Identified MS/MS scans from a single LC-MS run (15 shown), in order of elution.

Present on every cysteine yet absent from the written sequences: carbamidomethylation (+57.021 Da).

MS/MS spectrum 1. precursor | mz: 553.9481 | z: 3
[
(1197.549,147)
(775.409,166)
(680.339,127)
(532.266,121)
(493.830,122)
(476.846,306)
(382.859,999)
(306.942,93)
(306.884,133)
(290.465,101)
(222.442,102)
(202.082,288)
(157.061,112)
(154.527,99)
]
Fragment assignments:
202.082: b2
532.266: y5
680.339: y12(2+)
775.409: y7
Shortlist: {"SNVDKNNIDKGNVDK": "good, 90%"}
Elemental formula: C67H114N22O27

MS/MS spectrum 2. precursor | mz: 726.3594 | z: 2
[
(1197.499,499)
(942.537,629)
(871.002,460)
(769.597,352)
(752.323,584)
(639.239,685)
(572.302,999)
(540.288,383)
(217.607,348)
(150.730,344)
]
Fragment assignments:
540.288: y9(2+)
572.302: y5
639.239: b5
752.323: b6
942.537: y8
Shortlist: {"DEQHELKPQAEK": "good, 90%"}
Elemental formula: C61H98N18O23

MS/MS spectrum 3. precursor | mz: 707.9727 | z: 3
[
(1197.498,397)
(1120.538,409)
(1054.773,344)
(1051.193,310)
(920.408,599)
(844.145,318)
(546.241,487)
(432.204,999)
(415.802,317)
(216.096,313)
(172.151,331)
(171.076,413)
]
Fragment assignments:
216.096: b3
432.204: y3
546.241: y4
920.408: y7
1120.538: y9
Shortlist: {"SGANENSNNNTVDMKNPCR": "good, 90%"}
Elemental formula: C80H132N30O34S2

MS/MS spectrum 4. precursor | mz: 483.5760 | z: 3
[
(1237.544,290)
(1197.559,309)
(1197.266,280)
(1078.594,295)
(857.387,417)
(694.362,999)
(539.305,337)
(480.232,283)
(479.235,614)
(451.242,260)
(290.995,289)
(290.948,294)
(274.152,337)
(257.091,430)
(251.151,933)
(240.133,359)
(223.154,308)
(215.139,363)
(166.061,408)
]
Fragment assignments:
223.154: a2
251.151: b2
451.242: a4
479.235: b4
857.387: y7
Shortlist: {"IHNNISDEEHIK": "good, 90%"}
Elemental formula: C61H97N19O22

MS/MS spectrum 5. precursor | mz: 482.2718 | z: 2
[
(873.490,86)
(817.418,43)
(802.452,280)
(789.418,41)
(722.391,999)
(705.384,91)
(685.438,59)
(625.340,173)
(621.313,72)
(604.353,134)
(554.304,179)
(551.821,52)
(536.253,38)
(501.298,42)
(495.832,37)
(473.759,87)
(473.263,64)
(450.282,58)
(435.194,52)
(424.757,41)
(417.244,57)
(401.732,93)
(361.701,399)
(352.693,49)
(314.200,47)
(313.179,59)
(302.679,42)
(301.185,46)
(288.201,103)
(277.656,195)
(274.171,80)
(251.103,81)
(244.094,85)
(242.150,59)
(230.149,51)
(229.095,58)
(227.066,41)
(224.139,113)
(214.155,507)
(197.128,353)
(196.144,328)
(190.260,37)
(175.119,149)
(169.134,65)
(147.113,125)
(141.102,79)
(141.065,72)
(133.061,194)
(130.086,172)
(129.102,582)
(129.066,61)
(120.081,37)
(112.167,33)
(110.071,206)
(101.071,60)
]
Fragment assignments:
101.071: a1
110.071: imm. H
175.119: y1
214.155: a2
224.139: b2-H2O
242.150: b2
277.656: y4(2+)
288.201: y2
313.179: y5(2+)
352.693: y6-H2O(2+)
361.701: y6(2+)
417.244: y3
473.263: p-H2O(2+)
473.759: p-NH3(2+)
554.304: y4
625.340: y5
722.391: y6
789.418: b7
Shortlist: {"QLPAHELR": "firm, 99%"}
Elemental formula: C42H70N14O12
Likely interfering peptide: DQTTKAPTGPFKR (3+, m/z 482.93): b2 244.094, y3 450.282, y5 604.353, y7 802.452, y8 873.490

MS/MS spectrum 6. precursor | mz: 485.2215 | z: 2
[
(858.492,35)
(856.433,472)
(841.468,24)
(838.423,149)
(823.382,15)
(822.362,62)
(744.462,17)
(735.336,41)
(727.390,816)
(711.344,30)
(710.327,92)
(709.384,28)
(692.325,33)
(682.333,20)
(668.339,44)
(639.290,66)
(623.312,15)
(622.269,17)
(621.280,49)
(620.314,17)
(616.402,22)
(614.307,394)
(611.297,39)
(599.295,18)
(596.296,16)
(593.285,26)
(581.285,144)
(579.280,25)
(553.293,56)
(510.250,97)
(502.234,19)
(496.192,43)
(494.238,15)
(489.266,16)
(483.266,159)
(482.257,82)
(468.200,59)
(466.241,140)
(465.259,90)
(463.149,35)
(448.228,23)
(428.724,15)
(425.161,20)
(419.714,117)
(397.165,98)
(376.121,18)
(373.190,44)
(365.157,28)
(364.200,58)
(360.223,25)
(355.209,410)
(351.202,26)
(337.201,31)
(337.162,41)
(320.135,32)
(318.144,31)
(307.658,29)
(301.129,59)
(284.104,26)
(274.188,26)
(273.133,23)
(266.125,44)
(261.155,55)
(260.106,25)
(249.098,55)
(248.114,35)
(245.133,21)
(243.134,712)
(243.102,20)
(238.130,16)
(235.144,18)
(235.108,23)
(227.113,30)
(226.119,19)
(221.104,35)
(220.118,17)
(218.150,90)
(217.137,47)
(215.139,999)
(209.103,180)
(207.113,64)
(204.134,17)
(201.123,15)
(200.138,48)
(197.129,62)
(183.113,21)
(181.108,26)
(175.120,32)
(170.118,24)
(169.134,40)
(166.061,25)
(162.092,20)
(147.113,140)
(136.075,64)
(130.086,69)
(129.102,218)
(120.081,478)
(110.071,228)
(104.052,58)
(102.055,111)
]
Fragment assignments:
102.055: imm. E
104.052: imm. M
120.081: imm. F
129.102: y1-H2O
130.086: y1-NH3
147.113: y1
207.113: a2
235.108: b2
245.133: y4(2+)
261.155: y2
360.223: y3
489.266: y4
620.314: y5
735.336: y6
822.362: y7
Shortlist: {"FSDMEVNK": "good, 90%"}
Elemental formula: C41H64N10O15S

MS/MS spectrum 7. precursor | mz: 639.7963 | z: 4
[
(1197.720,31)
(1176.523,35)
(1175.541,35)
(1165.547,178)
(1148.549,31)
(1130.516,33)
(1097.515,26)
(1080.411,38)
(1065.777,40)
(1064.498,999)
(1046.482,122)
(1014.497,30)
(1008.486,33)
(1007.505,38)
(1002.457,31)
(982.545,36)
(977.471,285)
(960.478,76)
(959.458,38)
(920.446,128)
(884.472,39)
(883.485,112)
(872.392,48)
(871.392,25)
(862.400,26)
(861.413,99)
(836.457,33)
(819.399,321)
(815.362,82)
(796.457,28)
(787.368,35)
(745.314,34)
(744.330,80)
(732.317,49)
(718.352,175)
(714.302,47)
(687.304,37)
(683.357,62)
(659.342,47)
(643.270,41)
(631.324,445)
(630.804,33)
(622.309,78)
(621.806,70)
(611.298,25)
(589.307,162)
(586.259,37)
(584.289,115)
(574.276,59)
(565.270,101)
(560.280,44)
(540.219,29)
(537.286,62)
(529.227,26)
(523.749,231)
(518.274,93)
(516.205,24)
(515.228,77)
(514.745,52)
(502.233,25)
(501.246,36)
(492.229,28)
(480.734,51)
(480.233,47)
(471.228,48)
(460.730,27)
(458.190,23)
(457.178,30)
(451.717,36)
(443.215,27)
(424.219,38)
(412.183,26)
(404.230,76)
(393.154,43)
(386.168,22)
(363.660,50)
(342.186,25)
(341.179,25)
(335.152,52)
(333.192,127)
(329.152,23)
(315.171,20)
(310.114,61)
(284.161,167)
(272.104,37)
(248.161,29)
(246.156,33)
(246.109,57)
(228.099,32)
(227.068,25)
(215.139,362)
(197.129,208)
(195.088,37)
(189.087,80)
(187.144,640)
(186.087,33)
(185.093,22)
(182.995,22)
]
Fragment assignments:
335.152: b6-H2O(2+)
342.186: y6(2+)
363.660: b7-H2O(2+)
480.233: y4-NH3
515.228: b4
584.289: y5
586.259: b5
683.357: y6
687.304: b6
714.302: b14-H2O(2+)
744.330: b7
787.368: a8
796.457: y7
815.362: b8
862.400: y16-H2O(2+)
871.392: y16(2+)
872.392: b9
883.485: y8
982.545: y9
Shortlist: {"RQDDATGAGQDSENEVSLVSGHQR": "good, 90%"}
Elemental formula: C100H162N36O43

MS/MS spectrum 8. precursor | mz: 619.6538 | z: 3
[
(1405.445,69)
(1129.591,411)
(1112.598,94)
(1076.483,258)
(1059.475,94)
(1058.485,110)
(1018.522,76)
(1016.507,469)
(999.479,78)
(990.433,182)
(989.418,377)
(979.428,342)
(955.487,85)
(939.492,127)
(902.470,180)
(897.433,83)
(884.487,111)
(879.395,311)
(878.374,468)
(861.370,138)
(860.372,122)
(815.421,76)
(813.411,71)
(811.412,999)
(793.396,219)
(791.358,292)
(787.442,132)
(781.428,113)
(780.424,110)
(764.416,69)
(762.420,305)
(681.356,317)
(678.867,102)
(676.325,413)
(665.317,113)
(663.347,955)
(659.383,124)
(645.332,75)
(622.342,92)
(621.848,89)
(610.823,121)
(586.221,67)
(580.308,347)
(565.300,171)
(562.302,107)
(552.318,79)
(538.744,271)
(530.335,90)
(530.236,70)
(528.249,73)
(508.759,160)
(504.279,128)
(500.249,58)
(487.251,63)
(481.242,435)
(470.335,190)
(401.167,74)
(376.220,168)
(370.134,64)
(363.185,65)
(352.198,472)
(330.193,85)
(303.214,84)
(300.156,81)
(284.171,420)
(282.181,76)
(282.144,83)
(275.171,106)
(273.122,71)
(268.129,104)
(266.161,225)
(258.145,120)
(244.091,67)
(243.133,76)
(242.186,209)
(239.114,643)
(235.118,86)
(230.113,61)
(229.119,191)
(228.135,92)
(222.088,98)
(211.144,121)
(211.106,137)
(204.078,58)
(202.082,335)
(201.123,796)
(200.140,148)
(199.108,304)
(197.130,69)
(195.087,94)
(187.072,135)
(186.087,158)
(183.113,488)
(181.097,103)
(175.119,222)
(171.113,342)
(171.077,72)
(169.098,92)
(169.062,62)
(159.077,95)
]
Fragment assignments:
175.119: y1
200.140: y3-NH3(2+)
201.123: a2
211.106: b2-H2O
229.119: b2
273.122: internal-ANS
282.144: b3-H2O
300.156: b3
303.214: y2
330.193: y5(2+)
500.249: y8-NH3(2+)
508.759: y8(2+)
530.335: y4
565.300: y9(2+)
621.848: y10(2+)
659.383: y5
678.867: y11(2+)
787.442: y6
902.470: y7
955.487: b9
999.479: y8-NH3
1016.507: y8
1129.591: y9
Shortlist: {"EVANSNILNDQENIKR": "firm, 99%"}
Elemental formula: C76H129N25O29

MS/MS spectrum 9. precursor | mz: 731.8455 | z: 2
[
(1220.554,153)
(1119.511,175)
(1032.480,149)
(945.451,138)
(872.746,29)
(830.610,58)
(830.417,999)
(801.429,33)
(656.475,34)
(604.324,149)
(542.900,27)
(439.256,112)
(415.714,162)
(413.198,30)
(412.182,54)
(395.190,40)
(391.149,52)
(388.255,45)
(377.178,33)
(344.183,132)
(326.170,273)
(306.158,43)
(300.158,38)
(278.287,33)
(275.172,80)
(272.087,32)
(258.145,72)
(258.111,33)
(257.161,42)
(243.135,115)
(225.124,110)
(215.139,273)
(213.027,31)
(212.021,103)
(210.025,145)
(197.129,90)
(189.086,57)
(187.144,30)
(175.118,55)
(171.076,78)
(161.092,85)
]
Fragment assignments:
161.092: internal-TS-CO
171.076: internal-TS-H2O
175.118: y1
189.086: internal-TS
215.139: a2
225.124: b2-H2O
243.135: b2
306.158: y2
326.170: b3-H2O
344.183: b3
391.149: internal-TSSD
412.182: internal-PEGQ
413.198: b4-H2O
415.714: y7(2+)
604.324: y5
830.417: y7
945.451: y8
1032.480: y9
1119.511: y10
1220.554: y11
Shortlist: {"ELTSSDPEGQIMR": "firm, 99%"}
Elemental formula: C59H99N17O24S

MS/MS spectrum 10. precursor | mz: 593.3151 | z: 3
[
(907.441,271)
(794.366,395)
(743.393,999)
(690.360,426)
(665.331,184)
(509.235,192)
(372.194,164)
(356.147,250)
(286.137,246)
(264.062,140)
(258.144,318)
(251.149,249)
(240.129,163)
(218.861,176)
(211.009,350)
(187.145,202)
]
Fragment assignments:
251.149: internal-IH
258.144: a3
286.137: b3
356.147: internal-PEE
372.194: y6(2+)
509.235: internal-IHEE
665.331: b6
690.360: y11(2+)
743.393: y6
794.366: b7
907.441: b8
Shortlist: {"DGIIHEEIKPEELQK": "good, 90%"}
Elemental formula: C78H128N20O27

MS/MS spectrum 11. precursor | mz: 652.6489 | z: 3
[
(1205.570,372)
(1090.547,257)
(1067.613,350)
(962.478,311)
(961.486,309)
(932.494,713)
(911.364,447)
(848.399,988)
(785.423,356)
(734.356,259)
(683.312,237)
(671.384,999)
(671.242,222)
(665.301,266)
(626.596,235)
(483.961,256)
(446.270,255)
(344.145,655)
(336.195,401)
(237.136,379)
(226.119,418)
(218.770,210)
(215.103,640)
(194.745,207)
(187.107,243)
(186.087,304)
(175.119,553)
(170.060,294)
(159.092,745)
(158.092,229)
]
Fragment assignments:
158.092: y1-NH3
175.119: y1
336.195: y6(2+)
446.270: y4
671.384: y6
785.423: y7
911.364: b8
932.494: y8
Shortlist: {"TSHNNNNEIFNPQLSAR": "good, 90%"}
Elemental formula: C81H126N28O29

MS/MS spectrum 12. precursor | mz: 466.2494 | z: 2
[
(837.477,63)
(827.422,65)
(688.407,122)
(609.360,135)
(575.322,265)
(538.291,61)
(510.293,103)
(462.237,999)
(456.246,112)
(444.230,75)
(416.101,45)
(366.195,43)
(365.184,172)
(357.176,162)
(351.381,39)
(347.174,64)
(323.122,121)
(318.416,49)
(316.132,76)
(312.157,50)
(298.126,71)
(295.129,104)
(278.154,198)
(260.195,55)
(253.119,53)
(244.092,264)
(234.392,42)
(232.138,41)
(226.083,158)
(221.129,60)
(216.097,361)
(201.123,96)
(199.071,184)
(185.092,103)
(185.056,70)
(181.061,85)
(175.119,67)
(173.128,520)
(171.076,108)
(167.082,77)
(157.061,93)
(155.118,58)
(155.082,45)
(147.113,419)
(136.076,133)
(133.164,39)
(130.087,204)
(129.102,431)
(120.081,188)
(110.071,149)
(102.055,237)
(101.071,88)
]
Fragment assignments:
102.055: imm. E
129.102: y1-H2O
130.087: y1-NH3
147.113: y1
167.082: internal-PS-H2O
185.092: internal-PS
216.097: a2
226.083: b2-H2O
244.092: b2
278.154: y2
316.132: internal-PSM
347.174: y3-H2O
357.176: b3
365.184: y3
444.230: y4-H2O
462.237: y4
575.322: y5
688.407: y6
Shortlist: {"NELLPSMK": "firm, 99%"}
Elemental formula: C40H70N10O13S

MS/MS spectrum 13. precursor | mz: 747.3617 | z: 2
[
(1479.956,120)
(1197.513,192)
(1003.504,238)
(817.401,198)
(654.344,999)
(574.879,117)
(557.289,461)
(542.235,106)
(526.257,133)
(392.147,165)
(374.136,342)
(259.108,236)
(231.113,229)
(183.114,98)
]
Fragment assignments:
259.108: b2-H2O
374.136: b3-H2O
392.147: b3
557.289: y5
654.344: y6
817.401: y7
1003.504: y9
Shortlist: {"EFDVSVYPPPSEK": "good, 90%"}
Elemental formula: C69H100N14O23

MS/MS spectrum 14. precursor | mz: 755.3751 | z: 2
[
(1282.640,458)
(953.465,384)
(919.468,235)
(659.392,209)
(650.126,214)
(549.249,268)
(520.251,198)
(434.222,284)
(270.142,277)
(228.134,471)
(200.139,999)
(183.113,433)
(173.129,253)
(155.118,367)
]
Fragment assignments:
200.139: a2
228.134: b2
434.222: y4
549.249: y5
953.465: y8
1282.640: y11
Shortlist: {"NISELYQLDGETK": "good, 90%"}
Elemental formula: C65H104N16O25

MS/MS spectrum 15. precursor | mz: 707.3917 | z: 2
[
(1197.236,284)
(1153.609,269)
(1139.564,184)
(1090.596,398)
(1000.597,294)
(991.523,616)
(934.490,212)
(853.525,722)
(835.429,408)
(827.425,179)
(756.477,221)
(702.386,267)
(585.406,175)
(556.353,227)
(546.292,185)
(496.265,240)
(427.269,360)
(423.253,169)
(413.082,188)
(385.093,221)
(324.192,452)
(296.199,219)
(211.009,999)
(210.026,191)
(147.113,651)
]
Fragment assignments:
147.113: y1
296.199: a3
324.192: b3
423.253: b4
496.265: y9(2+)
835.429: y7
934.490: y8
991.523: y9
1090.596: y10
Shortlist: {"[-17.0265]-QIVVGVNKMDTVK": "good, 90%"}
Elemental formula: C62H108N16O19S

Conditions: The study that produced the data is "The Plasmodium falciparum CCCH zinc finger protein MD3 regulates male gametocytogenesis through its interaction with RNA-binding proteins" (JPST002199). Conditions of this sample: organism: Plasmodium falciparum. Digestion enzyme: trypsin. Fragmentation was carried out by HCD.